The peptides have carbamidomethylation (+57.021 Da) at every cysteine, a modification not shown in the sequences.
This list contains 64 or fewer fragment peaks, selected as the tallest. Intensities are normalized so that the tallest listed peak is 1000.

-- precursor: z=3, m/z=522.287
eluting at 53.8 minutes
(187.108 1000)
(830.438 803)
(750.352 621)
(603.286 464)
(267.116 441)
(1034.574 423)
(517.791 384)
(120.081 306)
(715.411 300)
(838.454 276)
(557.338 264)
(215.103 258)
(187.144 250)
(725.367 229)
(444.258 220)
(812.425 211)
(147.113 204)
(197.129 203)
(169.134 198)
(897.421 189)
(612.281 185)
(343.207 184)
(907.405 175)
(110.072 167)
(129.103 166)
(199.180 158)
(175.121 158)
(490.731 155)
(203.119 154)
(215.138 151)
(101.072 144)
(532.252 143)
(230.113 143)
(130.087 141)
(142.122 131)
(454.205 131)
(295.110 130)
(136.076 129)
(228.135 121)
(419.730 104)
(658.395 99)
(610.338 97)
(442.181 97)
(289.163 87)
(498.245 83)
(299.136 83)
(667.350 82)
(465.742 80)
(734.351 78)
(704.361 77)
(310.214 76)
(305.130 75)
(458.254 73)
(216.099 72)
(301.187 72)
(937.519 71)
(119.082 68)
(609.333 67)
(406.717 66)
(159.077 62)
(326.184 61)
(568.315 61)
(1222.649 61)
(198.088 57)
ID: ITQSTPVLLNHGER
Posterior probability: 99%
Bonds covered: 10 of 13
Observed mass: 1563.839 Da
Cleavage: one end was not made by the enzyme
Order not fixed by the main ion series: I1-T2, H11-E13
Labelled peaks:
- 101.07: immonium Q
- 110.07: immonium H
- 175.12: y1
- 187.14: a2
- 197.13: b2-H2O
- 215.14: b2
- 310.21: int. PVL
- 419.73: y7^2
- 498.25: y4
- 517.79: y9^2
- 568.32: y10^2
- 612.28: y5
- 667.35: y12-NH3^2
- 725.37: y6
- 838.45: y7
- 937.52: y8
- 1034.57: y9
- 1222.65: y11

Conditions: Peptides were produced with trypsin as the protease. Precursor fragmentation: HCD.